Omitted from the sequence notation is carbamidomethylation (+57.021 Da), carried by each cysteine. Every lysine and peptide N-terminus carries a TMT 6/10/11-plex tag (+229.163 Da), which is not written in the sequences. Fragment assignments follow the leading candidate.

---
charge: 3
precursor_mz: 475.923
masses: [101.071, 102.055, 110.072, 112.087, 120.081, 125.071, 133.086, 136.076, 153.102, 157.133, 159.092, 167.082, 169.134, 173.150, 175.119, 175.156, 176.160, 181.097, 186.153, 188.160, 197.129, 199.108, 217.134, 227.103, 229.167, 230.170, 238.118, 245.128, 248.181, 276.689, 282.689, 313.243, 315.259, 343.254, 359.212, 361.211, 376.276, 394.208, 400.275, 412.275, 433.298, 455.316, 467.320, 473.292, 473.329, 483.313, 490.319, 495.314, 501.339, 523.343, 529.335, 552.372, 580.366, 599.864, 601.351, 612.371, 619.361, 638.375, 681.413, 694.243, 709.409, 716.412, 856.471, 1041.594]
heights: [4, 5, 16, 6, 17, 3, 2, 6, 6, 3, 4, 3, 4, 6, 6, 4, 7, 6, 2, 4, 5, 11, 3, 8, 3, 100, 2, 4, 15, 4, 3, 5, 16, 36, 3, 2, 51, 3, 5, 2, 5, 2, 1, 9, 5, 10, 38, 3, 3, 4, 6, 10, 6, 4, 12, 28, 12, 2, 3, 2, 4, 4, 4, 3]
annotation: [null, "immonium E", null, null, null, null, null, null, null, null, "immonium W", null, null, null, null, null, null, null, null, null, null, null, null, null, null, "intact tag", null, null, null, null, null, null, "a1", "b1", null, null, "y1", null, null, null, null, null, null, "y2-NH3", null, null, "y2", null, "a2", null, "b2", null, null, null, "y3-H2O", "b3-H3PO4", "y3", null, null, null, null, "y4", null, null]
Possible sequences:
- LWT[Phospho]PENK (confident, 99%)
PTMs: phosphorylation on T3 | Protein match: TBC1 domain family member 9 (TBC1D9, Q6ZT07) | Species: Homo sapiens | Residues the ladder does not order: none

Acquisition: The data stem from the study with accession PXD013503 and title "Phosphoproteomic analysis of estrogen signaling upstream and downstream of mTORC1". Source organism: Homo sapiens. Recorded for this sample: strain: MCF-7; material: cells; mixed conditions: estrogen; estrogen plus rapamycin. Run on Q Exactive.